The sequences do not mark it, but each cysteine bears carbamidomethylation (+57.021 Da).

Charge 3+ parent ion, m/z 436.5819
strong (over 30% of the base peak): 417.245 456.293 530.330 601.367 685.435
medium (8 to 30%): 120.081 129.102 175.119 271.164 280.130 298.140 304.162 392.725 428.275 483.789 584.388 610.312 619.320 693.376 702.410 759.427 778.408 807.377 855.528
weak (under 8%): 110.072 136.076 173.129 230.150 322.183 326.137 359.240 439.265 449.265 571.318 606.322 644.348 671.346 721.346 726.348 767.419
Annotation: imm(F) (120.081); b2^2+ (129.102); y1 (175.119); y2 (304.162); y3 (417.245); y4 (530.330); y5 (601.367); b5 (606.322); y6 (702.410); b7 (778.408)
Proposed sequence: KKDFSTAILER
Confidence: 0.99
Chemical formula: C58H98N16O18
Error: -0.5 ppm
Intensity explained: 43%
Cleavages seen: 7 of 10
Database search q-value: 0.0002
Source protein: Cell division cycle protein 48 (PPAR00522_LOCUS7391, A0A6U0V8L6)
Location: 12-22
Measured neutral mass: 1306.724 Da
Order not fixed by the main ion series: D3-S5

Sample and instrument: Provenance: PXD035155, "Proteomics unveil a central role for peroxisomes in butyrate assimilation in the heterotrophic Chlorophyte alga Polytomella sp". Sample species: Polytomella sp. SAG 198.80. For digestion, trypsin was used. Measurements were performed with Q Exactive HF as the instrument.